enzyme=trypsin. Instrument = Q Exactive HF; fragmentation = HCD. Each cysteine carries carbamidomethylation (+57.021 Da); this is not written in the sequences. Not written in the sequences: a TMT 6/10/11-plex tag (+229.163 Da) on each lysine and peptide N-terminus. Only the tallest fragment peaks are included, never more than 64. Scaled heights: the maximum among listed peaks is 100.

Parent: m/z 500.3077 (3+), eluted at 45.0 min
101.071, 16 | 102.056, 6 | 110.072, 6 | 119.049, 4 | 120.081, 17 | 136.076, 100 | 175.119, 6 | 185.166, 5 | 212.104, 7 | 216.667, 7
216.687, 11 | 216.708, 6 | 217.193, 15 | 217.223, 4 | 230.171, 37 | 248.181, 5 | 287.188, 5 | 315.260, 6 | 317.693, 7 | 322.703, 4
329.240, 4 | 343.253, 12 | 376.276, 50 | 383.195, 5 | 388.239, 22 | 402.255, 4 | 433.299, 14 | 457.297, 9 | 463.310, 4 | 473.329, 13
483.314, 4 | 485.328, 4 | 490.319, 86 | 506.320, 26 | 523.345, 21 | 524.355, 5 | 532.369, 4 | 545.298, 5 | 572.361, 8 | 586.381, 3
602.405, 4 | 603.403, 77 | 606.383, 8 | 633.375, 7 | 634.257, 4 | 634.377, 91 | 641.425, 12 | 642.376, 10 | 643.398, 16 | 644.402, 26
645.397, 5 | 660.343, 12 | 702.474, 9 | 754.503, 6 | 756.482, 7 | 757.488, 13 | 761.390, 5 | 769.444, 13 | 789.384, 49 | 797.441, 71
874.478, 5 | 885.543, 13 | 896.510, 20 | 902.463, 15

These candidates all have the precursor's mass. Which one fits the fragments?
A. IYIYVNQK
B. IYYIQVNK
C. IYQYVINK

Candidate C. Ion types: b and y; matched: 3 for A, 4 for B and 9 for C.

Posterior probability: 0.99
Ion assignments: Imm-Q at 101.071, Imm-Y at 136.076, intact tag at 230.171, a1 at 315.260, b1 at 343.253, y1 at 376.276, y2 at 490.319, b2 at 506.320, y3-NH3 at 586.381, y3 at 603.403, a3 at 606.383, b3 at 634.377, y4 at 702.474, a4 at 769.444, b4 at 797.441, b5 at 896.510